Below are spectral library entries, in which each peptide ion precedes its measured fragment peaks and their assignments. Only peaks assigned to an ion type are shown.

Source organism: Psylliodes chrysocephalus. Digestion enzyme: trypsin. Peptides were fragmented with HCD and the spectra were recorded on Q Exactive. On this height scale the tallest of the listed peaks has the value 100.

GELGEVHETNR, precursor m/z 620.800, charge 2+
86.097,43.6[immonium L/I] 110.072,13.3[immonium H] 159.076,15.4[a2] 175.120,14.2[y1] 187.071,46.4[b2]
215.138,14.5[int EL-28] 243.134,18.2[int EL] 300.154,19.1[b3] 357.172,12.4[b4] 390.208,21.4[y3]
471.228,86.5[y8^2] 519.252,40.6[y4] 527.770,81.9[y9^2] 611.796,20.4[prec-18^2] 656.312,100.0[y5]
755.374,51.5[y6] 884.408,13.7[y7] 941.453,38.7[y8] 1054.521,16.2[y9]
Estimated confidence: 0.99